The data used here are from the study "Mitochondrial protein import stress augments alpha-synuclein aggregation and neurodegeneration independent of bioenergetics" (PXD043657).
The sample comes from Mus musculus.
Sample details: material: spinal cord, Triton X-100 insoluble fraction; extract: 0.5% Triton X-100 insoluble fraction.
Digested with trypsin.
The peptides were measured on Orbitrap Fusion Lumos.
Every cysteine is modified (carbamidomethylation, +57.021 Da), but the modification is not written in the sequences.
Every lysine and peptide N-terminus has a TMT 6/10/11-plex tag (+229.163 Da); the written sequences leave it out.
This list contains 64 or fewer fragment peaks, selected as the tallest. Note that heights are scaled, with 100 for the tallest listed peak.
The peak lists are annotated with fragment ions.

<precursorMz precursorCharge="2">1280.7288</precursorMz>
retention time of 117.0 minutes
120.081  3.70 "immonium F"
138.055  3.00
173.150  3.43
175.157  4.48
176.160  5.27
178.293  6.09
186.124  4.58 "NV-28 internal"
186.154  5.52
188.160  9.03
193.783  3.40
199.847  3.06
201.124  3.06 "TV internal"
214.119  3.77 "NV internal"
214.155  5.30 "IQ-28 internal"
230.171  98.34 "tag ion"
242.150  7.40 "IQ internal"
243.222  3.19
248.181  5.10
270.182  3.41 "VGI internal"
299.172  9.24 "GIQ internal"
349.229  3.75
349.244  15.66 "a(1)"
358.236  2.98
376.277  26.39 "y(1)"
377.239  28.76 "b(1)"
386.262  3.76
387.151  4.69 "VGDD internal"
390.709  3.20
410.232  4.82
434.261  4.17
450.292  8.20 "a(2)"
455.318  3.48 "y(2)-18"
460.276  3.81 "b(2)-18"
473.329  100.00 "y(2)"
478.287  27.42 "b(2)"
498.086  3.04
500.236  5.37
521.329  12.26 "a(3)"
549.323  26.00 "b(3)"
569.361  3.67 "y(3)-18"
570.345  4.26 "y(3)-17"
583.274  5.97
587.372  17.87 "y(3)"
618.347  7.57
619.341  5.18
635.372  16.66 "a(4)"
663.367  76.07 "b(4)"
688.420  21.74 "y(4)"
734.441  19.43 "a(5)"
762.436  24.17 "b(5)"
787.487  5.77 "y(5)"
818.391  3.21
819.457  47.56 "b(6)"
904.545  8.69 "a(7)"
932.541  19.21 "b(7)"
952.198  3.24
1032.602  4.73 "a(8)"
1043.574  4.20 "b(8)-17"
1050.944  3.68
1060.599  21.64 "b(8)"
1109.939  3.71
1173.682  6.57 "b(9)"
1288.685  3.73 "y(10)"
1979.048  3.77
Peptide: FTANVGIQIVGDDLTVTNPK 0.99
Calculated mass: 2559.4314 Da | Share of listed intensity explained: 85% | From protein: Gamma-enolase (Eno2, P17183) | Protein positions: 307-326 | Taxon: Mus musculus | Measured neutral mass: 2559.443 Da | Stretches of unproven order: G11-T15